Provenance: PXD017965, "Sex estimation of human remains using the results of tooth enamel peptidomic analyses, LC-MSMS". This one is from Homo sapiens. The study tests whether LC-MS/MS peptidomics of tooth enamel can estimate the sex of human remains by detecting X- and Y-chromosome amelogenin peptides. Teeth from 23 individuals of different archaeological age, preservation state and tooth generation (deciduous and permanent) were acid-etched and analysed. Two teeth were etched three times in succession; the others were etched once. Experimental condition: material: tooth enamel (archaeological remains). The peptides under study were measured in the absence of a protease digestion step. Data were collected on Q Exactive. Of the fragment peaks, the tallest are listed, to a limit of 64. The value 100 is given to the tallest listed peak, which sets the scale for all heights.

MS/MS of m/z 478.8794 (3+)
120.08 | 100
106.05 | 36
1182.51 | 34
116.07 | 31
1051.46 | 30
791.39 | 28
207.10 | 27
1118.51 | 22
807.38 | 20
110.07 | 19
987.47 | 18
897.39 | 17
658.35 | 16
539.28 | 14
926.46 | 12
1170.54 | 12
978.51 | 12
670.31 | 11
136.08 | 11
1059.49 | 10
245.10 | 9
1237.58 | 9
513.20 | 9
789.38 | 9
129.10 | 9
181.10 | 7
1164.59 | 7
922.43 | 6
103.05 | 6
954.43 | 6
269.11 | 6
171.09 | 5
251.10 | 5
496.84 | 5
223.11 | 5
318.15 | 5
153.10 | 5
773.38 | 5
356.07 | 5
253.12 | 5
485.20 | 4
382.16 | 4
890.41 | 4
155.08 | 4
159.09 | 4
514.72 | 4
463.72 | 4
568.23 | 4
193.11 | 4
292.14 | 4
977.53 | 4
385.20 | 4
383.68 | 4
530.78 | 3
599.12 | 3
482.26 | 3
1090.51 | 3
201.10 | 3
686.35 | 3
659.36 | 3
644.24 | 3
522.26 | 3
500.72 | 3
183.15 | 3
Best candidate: M(+15.99)PMHMPRMPGFS - likely, 80%; or MPM(+15.99)HMPRMPGFS - long shot, 5%
Too few site-determining ions to place the modification firmly.
From protein: Enamelin (ENAM, Q9NRM1) | Protein's organism: Homo sapiens | Observed mass: 1433.616 Da
Ions assigned for the leading candidate: 120.08 imm F, 106.05 y1, 1182.51 b10, 791.39 y7, 1118.51 b10-CH4SO, 110.07 imm H, 897.39 b7, 539.28 int(PRMPG), 1059.49 y9, 245.10 b2, 513.20 b4, 181.10 b2-CH4SO, 922.43 y8, 269.11 int(MH), 773.38 y7-H2O, 253.12 y2, 485.20 a4, 155.08 int(PG), 514.72 b8²⁺, 385.20 int(MPR), 482.26 int(PRMP), 686.35 int(PRMPGF), 644.24 b5, 522.26 int(HMPR)